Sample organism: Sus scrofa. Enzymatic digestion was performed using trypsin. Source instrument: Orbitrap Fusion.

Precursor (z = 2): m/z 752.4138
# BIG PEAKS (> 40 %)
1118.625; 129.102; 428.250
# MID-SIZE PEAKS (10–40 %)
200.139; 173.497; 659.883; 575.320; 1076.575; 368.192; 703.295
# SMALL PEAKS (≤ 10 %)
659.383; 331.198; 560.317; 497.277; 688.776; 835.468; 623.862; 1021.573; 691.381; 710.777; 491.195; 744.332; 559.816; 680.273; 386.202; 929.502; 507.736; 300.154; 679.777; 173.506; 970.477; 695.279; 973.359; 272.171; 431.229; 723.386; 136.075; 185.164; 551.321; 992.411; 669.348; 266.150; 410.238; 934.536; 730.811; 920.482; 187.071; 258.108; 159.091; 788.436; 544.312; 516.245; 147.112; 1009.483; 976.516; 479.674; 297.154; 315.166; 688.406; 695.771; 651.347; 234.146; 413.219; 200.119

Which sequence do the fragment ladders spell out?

Precursor m/z 752.4138 at 2+ works out to 1502.813 Da neutral mass.

With water plus a proton (19.018) as the starting point, the y ladder from the C-terminus reads:
y1 147.112: +128.094 = K
y2 234.146: +87.034 = S
y3 331.198: +97.052 = P
y4 428.250: +97.052 = P
y5 575.320: +147.070 = F
y6 688.406: +113.086 = L/I
y7 835.468: +147.062 = F
y8 934.536: +99.068 = V
y9 1021.573: +87.037 = S
y10 1118.625: +97.052 = P
End of the y ladder to MH+: 385.20 = an unresolved gap

Reading from the N-terminal end, the b series starts at a proton (1.007):
b(n) 187.071: +186.064 = tentatively W, or A + D, or E + G, order unknown
b(n) 258.108: +71.037 = A
b(n) 386.202: +128.094 = K
b(n) 669.348: +283.146 = tentatively P + W, order unknown
b(n) 929.502: +260.154 = tentatively F + L/I, order unknown
b(n) 1076.575: +147.073 = F

From these steps alone: <gap 186.064>AKPSVFLFPPSK. L stands for leucine or isoleucine, which have the same mass.

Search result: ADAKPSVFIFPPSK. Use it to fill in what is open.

Gap 186.064 -> AD (186.064)
Calculated mass 1502.813 Da; observed 1502.813 Da.

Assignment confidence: 99%
Peak assignments: y1 (147.112) | y2 (234.146) | y3 (331.198) | y4 (428.250) | y5 (575.320) | y6 (688.406) | y7 (835.468) | y8 (934.536) | y9 (1021.573) | y10 (1118.625) | y10²⁺ (559.816) | y11²⁺ (623.862) | y12²⁺ (659.383) | b2 (187.071) | b3 (258.108) | b4 (386.202) | b7 (669.348) | b9 (929.502) | b10 (1076.575) | y1-H2O (129.102) | y4-H2O (410.238) | b4-H2O (368.192) | b7-H2O (651.347) | int. AK (200.139) | int. DAK (315.166) | int. PSVF (431.229) | int. PSVFI (544.312) | int. PSVFIF (691.381) | y12²⁺ iso1 (659.883)